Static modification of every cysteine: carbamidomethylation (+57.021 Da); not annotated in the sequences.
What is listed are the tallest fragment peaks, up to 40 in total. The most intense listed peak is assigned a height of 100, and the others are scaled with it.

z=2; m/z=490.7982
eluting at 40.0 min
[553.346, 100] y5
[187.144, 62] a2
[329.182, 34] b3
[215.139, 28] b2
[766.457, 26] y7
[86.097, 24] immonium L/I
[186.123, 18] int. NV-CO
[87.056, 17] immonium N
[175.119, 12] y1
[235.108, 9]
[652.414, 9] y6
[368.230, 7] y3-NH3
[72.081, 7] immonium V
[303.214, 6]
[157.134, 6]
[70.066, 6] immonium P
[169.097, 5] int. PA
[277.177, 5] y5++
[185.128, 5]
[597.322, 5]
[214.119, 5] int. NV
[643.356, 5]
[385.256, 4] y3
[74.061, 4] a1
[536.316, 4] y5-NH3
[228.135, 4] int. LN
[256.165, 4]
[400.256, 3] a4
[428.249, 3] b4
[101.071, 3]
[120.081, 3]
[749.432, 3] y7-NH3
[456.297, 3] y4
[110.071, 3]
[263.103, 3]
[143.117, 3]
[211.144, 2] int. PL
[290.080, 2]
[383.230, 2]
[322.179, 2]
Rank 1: TLNVPAPLR (very strong, 99%)
Monoisotopic mass: 979.5815 Da; Bonds covered: 6 of 8; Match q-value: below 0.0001; Source protein: Monooxygenase (FRAAL3435, Q0RK79); Taxon: Frankia alni; Order taken from the database: T1-L2, P7-L8

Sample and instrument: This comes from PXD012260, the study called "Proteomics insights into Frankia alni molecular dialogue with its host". The sample comes from Frankia alni ACN14a. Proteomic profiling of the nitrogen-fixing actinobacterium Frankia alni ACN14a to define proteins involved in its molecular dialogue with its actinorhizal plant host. Sample details: strain: ACN14a. Protease: trypsin. The experiment used Q Exactive as its mass spectrometer.